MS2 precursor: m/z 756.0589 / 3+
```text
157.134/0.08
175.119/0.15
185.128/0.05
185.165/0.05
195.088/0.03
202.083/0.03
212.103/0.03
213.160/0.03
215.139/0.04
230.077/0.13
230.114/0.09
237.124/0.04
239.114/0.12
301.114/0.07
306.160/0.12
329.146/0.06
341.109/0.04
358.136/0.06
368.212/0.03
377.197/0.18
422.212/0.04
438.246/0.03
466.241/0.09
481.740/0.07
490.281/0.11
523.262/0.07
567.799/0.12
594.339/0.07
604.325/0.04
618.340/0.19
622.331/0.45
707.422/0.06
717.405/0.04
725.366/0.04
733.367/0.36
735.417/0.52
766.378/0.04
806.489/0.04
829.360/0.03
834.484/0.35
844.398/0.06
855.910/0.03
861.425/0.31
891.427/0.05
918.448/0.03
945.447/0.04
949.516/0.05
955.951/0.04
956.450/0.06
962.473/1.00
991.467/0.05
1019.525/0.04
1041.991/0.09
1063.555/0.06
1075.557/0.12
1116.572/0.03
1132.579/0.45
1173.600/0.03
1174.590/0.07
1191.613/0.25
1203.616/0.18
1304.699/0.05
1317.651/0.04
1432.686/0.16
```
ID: THGGIGVLVN[+0.9840]NAGITQDQLAMR [highly likely, 95%]
PTMs: deamidation on N10
Molecular formula: C95H160N30O32S
Calculated monoisotopic mass: 2265.1536 Da
Precursor mass error: +0.6 ppm
Backbone bonds with an ion: 18 of 21
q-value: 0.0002
Source protein: 3-oxoacyl-[acyl-carrier-protein] reductase (fabG, Q0K8M1)
Stretches of unproven order: T1-H2, G3-I5
Peak assignments: 157.134 is LA-CO internal, 175.119 is y1, 185.128 is LA internal, 185.165 is VL-CO internal, 195.088 is HG internal, 202.083 is N[+0.9840]N-CO internal, 212.103 is TQ-H2O internal, 213.160 is VL internal, 215.139 is IT internal, 230.077 is N[+0.9840]N internal, 230.114 is TQ internal, 239.114 is b2, 301.114 is N[+0.9840]NA internal, 306.160 is y2, 329.146 is VN[+0.9840]N internal, 358.136 is N[+0.9840]NAG internal, 368.212 is b8++, 377.197 is y3, 422.212 is y7-H2O++, 438.246 is a5, 466.241 is b5, 481.740 is y8++, 490.281 is y4, 523.262 is b6, 567.799 is b12++, 594.339 is a7, 604.325 is b7-H2O, 618.340 is y5, 622.331 is b7, 707.422 is a8, 717.405 is b8-H2O, 733.367 is y6, 735.417 is b8, 766.378 is y14++, 806.489 is a9, 834.484 is b9, 844.398 is y7-NH3, 861.425 is y7, 945.447 is y8-NH3, 949.516 is b10, 962.473 is y8, 1063.555 is b11, 1075.557 is y9, 1116.572 is b12-H2O, 1132.579 is y10, 1173.600 is b13-H2O, 1174.590 is b13-NH3, 1191.613 is b13, 1203.616 is y11, 1304.699 is b14, 1317.651 is y12, 1432.686 is y13

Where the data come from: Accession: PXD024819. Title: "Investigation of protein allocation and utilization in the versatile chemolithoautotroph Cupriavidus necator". The sample analysed here came from Cupriavidus necator H16. Recorded for this sample: strain: H16 (DSM 428); genome: GCA_000009285.2; material: whole cells; setting: chemostat steady state; medium: minimal medium, ammonium limitation (fructose carbon source); dilution rate: 0.25 per hour. The protein sample was treated with trypsin for digestion. Tandem mass spectra were obtained on Q Exactive HF by means of HCD fragmentation.